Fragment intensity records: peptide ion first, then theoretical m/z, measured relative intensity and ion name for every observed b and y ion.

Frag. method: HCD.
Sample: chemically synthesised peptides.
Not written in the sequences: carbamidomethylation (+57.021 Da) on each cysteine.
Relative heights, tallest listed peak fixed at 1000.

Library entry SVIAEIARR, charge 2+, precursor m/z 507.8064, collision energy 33
<peaks>
Ion at 175.119, int. 835 (y1)
Ion at 187.108, int. 915 (b2)
Ion at 258.174, int. 174 (y4++)
Ion at 300.192, int. 412 (b3)
Ion at 322.696, int. 29 (y5++)
Ion at 331.220, int. 40 (y2)
Ion at 358.214, int. 178 (y6++)
Ion at 371.229, int. 140 (b4)
Ion at 402.257, int. 145 (y3)
Ion at 414.756, int. 1000 (y7++)
Ion at 464.290, int. 160 (y8++)
Ion at 500.271, int. 125 (b5)
Ion at 515.341, int. 287 (y4)
Ion at 613.356, int. 38 (b6)
Ion at 644.384, int. 277 (y5)
Ion at 715.421, int. 710 (y6)
Ion at 828.505, int. 383 (y7)
Ion at 840.494, int. 475 (b8)
</peaks>

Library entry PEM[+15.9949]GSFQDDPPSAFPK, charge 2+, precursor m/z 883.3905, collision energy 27
<peaks>
Ion at 147.113, int. 49 (y1)
Ion at 227.103, int. 61 (b2)
Ion at 244.166, int. 345 (y2)
Ion at 374.138, int. 116 (b3)
Ion at 391.234, int. 107 (y3)
Ion at 518.192, int. 72 (b5)
Ion at 743.409, int. 1000 (y7)
Ion at 770.343, int. 93 (y14++)
Ion at 908.345, int. 85 (b8)
Ion at 973.463, int. 94 (y9)
Ion at 1023.372, int. 407 (b9)
Ion at 1101.521, int. 82 (y10)
Ion at 1392.643, int. 67 (y13)
</peaks>

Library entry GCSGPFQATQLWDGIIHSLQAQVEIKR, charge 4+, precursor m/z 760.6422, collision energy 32
<peaks>
Ion at 175.119, int. 230 (y1)
Ion at 218.059, int. 24 (b2)
Ion at 273.174, int. 18 (y4++)
Ion at 303.214, int. 49 (y2)
Ion at 305.091, int. 33 (b3)
Ion at 322.708, int. 40 (y5++)
Ion at 362.113, int. 17 (b4)
Ion at 416.298, int. 104 (y3)
Ion at 422.256, int. 35 (y7++)
Ion at 474.612, int. 32 (y12+++)
Ion at 486.285, int. 35 (y8++)
Ion at 512.307, int. 26 (y13+++)
Ion at 531.314, int. 88 (y14+++)
Ion at 545.341, int. 192 (y4)
Ion at 569.656, int. 38 (y15+++)
Ion at 586.343, int. 84 (y10++)
Ion at 631.683, int. 118 (y16+++)
Ion at 644.409, int. 178 (y5)
Ion at 654.873, int. 405 (y11++)
Ion at 669.378, int. 107 (y17+++)
Ion at 711.415, int. 263 (y12++)
Ion at 712.064, int. 35 (y18+++)
Ion at 767.957, int. 57 (y13++)
Ion at 772.468, int. 130 (y6)
Ion at 796.468, int. 584 (y14++)
Ion at 843.505, int. 165 (y7)
Ion at 853.981, int. 734 (y15++)
Ion at 906.377, int. 123 (b9)
Ion at 947.021, int. 1000 (y16++)
Ion at 971.563, int. 150 (y8)
Ion at 1003.563, int. 513 (y17++)
Ion at 1034.436, int. 149 (b10)
Ion at 1067.592, int. 181 (y18++)
Ion at 1084.647, int. 104 (y9)
Ion at 1147.520, int. 96 (b11)
Ion at 1171.679, int. 184 (y10)
Ion at 1308.738, int. 138 (y11)
Ion at 1421.822, int. 35 (y12)
</peaks>

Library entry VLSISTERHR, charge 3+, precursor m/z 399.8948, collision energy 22
<peaks>
Ion at 175.119, int. 15 (y1)
Ion at 213.160, int. 85 (b2)
Ion at 234.643, int. 3 (y3++)
Ion at 300.192, int. 4 (b3)
Ion at 393.204, int. 28 (y6++)
Ion at 449.746, int. 38 (y7++)
Ion at 493.262, int. 1000 (y8++)
Ion at 549.804, int. 270 (y9++)
</peaks>

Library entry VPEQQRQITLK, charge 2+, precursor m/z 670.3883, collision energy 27
<peaks>
Ion at 147.113, int. 189 (y1)
Ion at 197.128, int. 41 (b2)
Ion at 260.197, int. 141 (y2)
Ion at 326.171, int. 47 (b3)
Ion at 361.245, int. 149 (y3)
Ion at 433.728, int. 36 (b7++)
Ion at 454.230, int. 11 (b4)
Ion at 474.329, int. 17 (y4)
Ion at 490.270, int. 70 (b8++)
Ion at 507.806, int. 99 (y8++)
Ion at 540.793, int. 202 (b9++)
Ion at 572.328, int. 84 (y9++)
Ion at 597.336, int. 113 (b10++)
Ion at 620.854, int. 1000 (y10++)
Ion at 738.389, int. 15 (b6)
Ion at 758.488, int. 33 (y6)
Ion at 866.448, int. 14 (b7)
Ion at 886.547, int. 39 (y7)
Ion at 979.532, int. 136 (b8)
Ion at 1014.605, int. 40 (y8)
Ion at 1080.580, int. 159 (b9)
Ion at 1143.648, int. 93 (y9)
Ion at 1193.664, int. 143 (b10)
Ion at 1240.701, int. 16 (y10)
</peaks>

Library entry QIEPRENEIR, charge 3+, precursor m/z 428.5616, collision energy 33
<peaks>
Ion at 175.119, int. 142 (y1)
Ion at 242.150, int. 8 (b2)
Ion at 266.148, int. 1 (y4++)
Ion at 288.203, int. 285 (y2)
Ion at 312.677, int. 1 (b5++)
Ion at 371.193, int. 2 (b3)
Ion at 377.198, int. 1 (b6++)
Ion at 408.720, int. 45 (y6++)
Ion at 417.246, int. 23 (y3)
Ion at 457.246, int. 1000 (y7++)
Ion at 498.741, int. 1 (b8++)
Ion at 521.767, int. 139 (y8++)
Ion at 531.289, int. 29 (y4)
Ion at 555.283, int. 5 (b9++)
Ion at 578.309, int. 44 (y9++)
Ion at 660.331, int. 28 (y5)
</peaks>

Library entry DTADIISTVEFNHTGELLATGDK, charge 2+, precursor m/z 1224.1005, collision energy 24
<peaks>
Ion at 319.161, int. 596 (y3)
Ion at 403.146, int. 403 (b4)
Ion at 420.209, int. 590 (y4)
Ion at 491.246, int. 573 (y5)
Ion at 516.230, int. 825 (b5)
Ion at 629.314, int. 403 (b6)
Ion at 909.947, int. 806 (y17++)
Ion at 966.489, int. 817 (y18++)
Ion at 1004.526, int. 658 (y10)
Ion at 1023.031, int. 501 (y19++)
Ion at 1080.545, int. 412 (y20++)
Ion at 1141.585, int. 470 (y11)
Ion at 1166.587, int. 469 (y22++)
Ion at 1402.696, int. 740 (y13)
Ion at 1531.739, int. 590 (y14)
Ion at 1731.855, int. 447 (y16)
Ion at 1818.887, int. 1000 (y17)
</peaks>

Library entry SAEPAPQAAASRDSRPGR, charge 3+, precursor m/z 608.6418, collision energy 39
<peaks>
Ion at 159.076, int. 936 (b2)
Ion at 165.100, int. 43 (y3++)
Ion at 175.119, int. 306 (y1)
Ion at 243.151, int. 41 (y4++)
Ion at 286.667, int. 1000 (y5++)
Ion at 288.119, int. 191 (b3)
Ion at 329.193, int. 263 (y3)
Ion at 385.172, int. 39 (b4)
Ion at 536.784, int. 86 (y10++)
Ion at 572.326, int. 272 (y5)
Ion at 636.332, int. 180 (y12++)
Ion at 684.858, int. 650 (y13++)
Ion at 687.353, int. 105 (y6)
Ion at 720.377, int. 269 (y14++)
Ion at 768.903, int. 597 (y15++)
</peaks>

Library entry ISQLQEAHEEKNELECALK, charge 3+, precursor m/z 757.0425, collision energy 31
<peaks>
Ion at 147.113, int. 589 (y1)
Ion at 201.123, int. 776 (b2)
Ion at 260.197, int. 317 (y2)
Ion at 329.182, int. 1000 (b3)
Ion at 331.234, int. 222 (y3)
Ion at 442.266, int. 260 (b4)
Ion at 491.265, int. 603 (y4)
Ion at 552.790, int. 193 (y9++)
Ion at 617.311, int. 107 (y10++)
Ion at 620.307, int. 394 (y5)
Ion at 681.832, int. 109 (y11++)
Ion at 733.391, int. 405 (y6)
Ion at 750.362, int. 396 (y12++)
Ion at 768.868, int. 107 (b13++)
Ion at 785.880, int. 508 (y13++)
Ion at 850.401, int. 438 (y14++)
Ion at 862.434, int. 250 (y7)
Ion at 914.431, int. 612 (y15++)
Ion at 970.973, int. 889 (y16++)
Ion at 976.477, int. 501 (y8)
Ion at 1005.465, int. 151 (b17++)
Ion at 1035.002, int. 219 (y17++)
Ion at 1036.506, int. 421 (b9)
Ion at 1062.007, int. 161 (b18++)
Ion at 1078.518, int. 825 (y18++)
Ion at 1104.572, int. 119 (y9)
Ion at 1233.614, int. 162 (y10)
Ion at 1362.657, int. 150 (y11)
Ion at 1499.716, int. 112 (y12)
</peaks>

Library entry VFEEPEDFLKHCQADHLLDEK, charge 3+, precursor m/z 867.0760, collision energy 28
<peaks>
Ion at 147.113, int. 73 (y1)
Ion at 247.144, int. 308 (b2)
Ion at 276.155, int. 109 (y2)
Ion at 376.187, int. 137 (b3)
Ion at 391.182, int. 50 (y3)
Ion at 683.314, int. 65 (y11++)
Ion at 747.362, int. 70 (y12++)
Ion at 754.409, int. 145 (y6)
Ion at 877.438, int. 115 (y14++)
Ion at 934.952, int. 62 (y15++)
Ion at 999.473, int. 82 (y16++)
Ion at 1047.999, int. 1000 (y17++)
Ion at 1048.481, int. 740 (b17++)
Ion at 1105.023, int. 55 (b18++)
Ion at 1112.521, int. 115 (y18++)
Ion at 1162.536, int. 81 (b19++)
Ion at 1177.042, int. 374 (y19++)
Ion at 1250.576, int. 150 (y20++)
Ion at 1365.622, int. 86 (y11)
</peaks>

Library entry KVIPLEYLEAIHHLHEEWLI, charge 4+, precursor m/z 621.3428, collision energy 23
<peaks>
Ion at 132.102, int. 377 (y1)
Ion at 245.186, int. 69 (y2)
Ion at 341.255, int. 42 (b3)
Ion at 438.307, int. 20 (b4)
Ion at 478.794, int. 9 (b8++)
Ion at 551.392, int. 43 (b5)
Ion at 560.308, int. 36 (y4)
Ion at 641.688, int. 12 (b16+++)
Ion at 680.434, int. 64 (b6)
Ion at 684.702, int. 233 (b17+++)
Ion at 699.370, int. 13 (y11++)
Ion at 746.728, int. 1000 (b18+++)
Ion at 752.400, int. 45 (y18+++)
Ion at 763.891, int. 65 (y12++)
Ion at 784.423, int. 725 (b19+++)
Ion at 785.423, int. 95 (y19+++)
Ion at 820.433, int. 29 (y13++)
Ion at 843.497, int. 37 (b7)
Ion at 897.507, int. 20 (b15++)
Ion at 901.965, int. 58 (y14++)
Ion at 966.486, int. 31 (y15++)
Ion at 1026.549, int. 47 (b17++)
Ion at 1119.589, int. 58 (b18++)
</peaks>

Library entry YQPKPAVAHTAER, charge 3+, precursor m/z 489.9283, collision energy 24
<peaks>
Ion at 175.119, int. 17 (y1)
Ion at 292.129, int. 396 (b2)
Ion at 304.162, int. 3 (y2)
Ion at 307.156, int. 61 (y5++)
Ion at 342.675, int. 22 (y6++)
Ion at 375.199, int. 25 (y3)
Ion at 389.182, int. 1 (b3)
Ion at 392.209, int. 8 (y7++)
Ion at 392.721, int. 3 (b7++)
Ion at 427.728, int. 4 (y8++)
Ion at 428.240, int. 7 (b8++)
Ion at 476.246, int. 570 (y4)
Ion at 476.254, int. 570 (y9++)
Ion at 496.769, int. 27 (b9++)
Ion at 540.301, int. 53 (y10++)
Ion at 547.293, int. 14 (b10++)
Ion at 588.828, int. 1000 (y11++)
Ion at 613.305, int. 44 (y5)
Ion at 647.333, int. 9 (b12++)
Ion at 652.857, int. 2 (y12++)
Ion at 684.342, int. 36 (y6)
Ion at 783.411, int. 10 (y7)
Ion at 784.435, int. 9 (b7)
Ion at 854.448, int. 7 (y8)
Ion at 855.472, int. 21 (b8)
Ion at 951.501, int. 181 (y9)
Ion at 1079.596, int. 1 (y10)
</peaks>

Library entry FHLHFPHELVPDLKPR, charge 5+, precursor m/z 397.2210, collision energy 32
<peaks>
Ion at 136.589, int. 12 (y2++)
Ion at 175.119, int. 244 (y1)
Ion at 200.637, int. 17 (y3++)
Ion at 257.179, int. 209 (y4++)
Ion at 268.142, int. 21 (b4++)
Ion at 272.172, int. 1000 (y2)
Ion at 285.135, int. 252 (b2)
Ion at 314.692, int. 20 (y5++)
Ion at 363.219, int. 278 (y6++)
Ion at 390.203, int. 17 (b6++)
Ion at 398.219, int. 158 (b3)
Ion at 400.267, int. 188 (y3)
Ion at 401.900, int. 23 (y10+++)
Ion at 412.753, int. 18 (y7++)
Ion at 434.251, int. 13 (y11+++)
Ion at 458.732, int. 206 (b7++)
Ion at 513.351, int. 175 (y4)
Ion at 523.254, int. 449 (b8++)
Ion at 535.278, int. 88 (b4)
Ion at 579.796, int. 184 (b9++)
Ion at 602.346, int. 12 (y10++)
Ion at 628.378, int. 158 (y5)
Ion at 682.346, int. 69 (b5)
Ion at 725.430, int. 157 (y6)
Ion at 824.499, int. 14 (y7)
Ion at 916.458, int. 19 (b7)
Ion at 1045.500, int. 12 (b8)
</peaks>